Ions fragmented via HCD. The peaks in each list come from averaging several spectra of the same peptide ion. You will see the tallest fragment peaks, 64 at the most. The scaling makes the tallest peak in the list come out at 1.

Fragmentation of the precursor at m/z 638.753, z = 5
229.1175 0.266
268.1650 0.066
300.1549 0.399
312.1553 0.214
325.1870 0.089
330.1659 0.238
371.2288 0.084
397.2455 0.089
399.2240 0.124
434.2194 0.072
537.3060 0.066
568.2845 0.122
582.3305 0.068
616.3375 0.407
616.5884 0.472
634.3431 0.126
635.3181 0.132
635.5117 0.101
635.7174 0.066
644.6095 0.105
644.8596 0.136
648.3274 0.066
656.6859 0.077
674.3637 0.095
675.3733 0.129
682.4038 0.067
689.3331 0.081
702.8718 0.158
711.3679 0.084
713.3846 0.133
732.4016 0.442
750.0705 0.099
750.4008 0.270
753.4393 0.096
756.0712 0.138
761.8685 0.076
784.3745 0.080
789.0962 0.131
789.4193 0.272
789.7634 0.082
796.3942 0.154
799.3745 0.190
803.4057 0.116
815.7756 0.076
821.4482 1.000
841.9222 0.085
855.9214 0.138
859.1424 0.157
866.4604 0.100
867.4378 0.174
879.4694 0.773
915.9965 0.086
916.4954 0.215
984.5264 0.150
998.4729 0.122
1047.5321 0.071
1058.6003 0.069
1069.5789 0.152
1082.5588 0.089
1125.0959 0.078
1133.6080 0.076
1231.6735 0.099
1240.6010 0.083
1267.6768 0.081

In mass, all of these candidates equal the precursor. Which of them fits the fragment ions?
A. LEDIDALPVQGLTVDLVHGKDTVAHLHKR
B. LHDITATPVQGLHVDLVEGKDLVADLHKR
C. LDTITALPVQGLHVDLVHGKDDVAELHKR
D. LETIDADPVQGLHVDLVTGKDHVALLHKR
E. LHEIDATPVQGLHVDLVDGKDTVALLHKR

C. Matched fragment ions of the b and y series: 1 for A, 1 for B, 20 for C, 1 for D and 2 for E.

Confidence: 99%
Fragment matches: 229.1175 (b2); 300.1549 (VAE internal); 312.1553 (b3-H2O); 325.1870 (PVQ internal); 330.1659 (b3); 634.3431 (y11^2+); 656.6859 (y17^3+); 682.4038 (y5); 702.8718 (y12^2+); 713.3846 (y19^3+); 753.4393 (y6); 756.0712 (y20^3+); 789.0962 (y21^3+); 789.4193 (y21^3+ isotope); 789.7634 (y21^3+ 2nd isotope); 821.4482 (y22^3+); 859.1424 (y23^3+); 866.4604 (y15^2+); 915.9965 (y16^2+); 984.5264 (y17^2+); 1069.5789 (y19^2+); 1082.5588 (y9); 1125.0959 (y20-NH3^2+); 1133.6080 (y20^2+); 1231.6735 (y22^2+); 1267.6768 (y11)